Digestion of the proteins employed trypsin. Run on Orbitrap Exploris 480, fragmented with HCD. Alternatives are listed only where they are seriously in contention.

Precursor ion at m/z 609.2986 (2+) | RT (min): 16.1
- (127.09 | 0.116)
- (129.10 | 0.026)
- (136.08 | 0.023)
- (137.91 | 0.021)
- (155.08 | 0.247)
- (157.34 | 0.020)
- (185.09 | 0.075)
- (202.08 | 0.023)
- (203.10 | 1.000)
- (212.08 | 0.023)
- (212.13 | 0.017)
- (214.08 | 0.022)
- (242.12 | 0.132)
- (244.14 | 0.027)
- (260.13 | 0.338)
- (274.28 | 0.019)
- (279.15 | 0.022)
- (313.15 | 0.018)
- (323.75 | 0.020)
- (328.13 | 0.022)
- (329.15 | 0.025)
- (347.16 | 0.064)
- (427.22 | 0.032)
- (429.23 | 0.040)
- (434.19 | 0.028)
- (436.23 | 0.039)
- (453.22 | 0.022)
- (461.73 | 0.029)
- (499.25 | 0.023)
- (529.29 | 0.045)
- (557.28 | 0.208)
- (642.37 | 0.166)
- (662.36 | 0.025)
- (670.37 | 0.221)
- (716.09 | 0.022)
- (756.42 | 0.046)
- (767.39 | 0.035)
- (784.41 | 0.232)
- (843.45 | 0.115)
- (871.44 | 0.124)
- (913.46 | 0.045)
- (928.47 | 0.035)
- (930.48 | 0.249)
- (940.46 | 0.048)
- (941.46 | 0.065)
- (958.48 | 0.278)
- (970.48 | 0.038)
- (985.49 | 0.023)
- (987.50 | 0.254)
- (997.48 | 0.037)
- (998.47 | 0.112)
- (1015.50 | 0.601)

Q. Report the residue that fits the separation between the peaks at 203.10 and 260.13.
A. The interval measures 57.03 and matches glycine (G), residue mass 57.02.

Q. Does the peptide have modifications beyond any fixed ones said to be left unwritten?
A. Nope.

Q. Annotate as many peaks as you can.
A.
* 203.10 = y2
* 260.13 = y3
* 347.16 = y4
* 434.19 = y5
* 244.14 = b2
* 429.23 = b5
* 557.28 = b6
* 279.15 = b6^2+
* 670.37 = b7
* 784.41 = b8
* 871.44 = b9
* 436.23 = b9^2+
* 958.48 = b10
* 1015.50 = b11
* 185.09 = y2-18
* 242.12 = y3-18
* 329.15 = y4-18
* 767.39 = b8-17
* 427.22 = b9-18^2+
* 940.46 = b10-18
* 997.48 = b11-18
* 998.47 = b11-17
* 499.25 = b11-18^2+
* 529.29 = a6
* 642.37 = a7
* 756.42 = a8
* 843.45 = a9
* 930.48 = a10
* 987.50 = a11
* 127.09 = internal-GP-28
* 155.08 = internal-GP
* 202.08 = internal-NS

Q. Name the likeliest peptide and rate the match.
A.
#1 RSAGGQLNSSGPS: 0.99

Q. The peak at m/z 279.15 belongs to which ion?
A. m/z 279.15 corresponds to b6^2+, i.e. the first 6 residues (RSAGGQ), charge 2+.

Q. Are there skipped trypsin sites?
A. It contains 1, located after R1.

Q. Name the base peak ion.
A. m/z 203.10: y2, the last 2 residues (PS), charge 1+.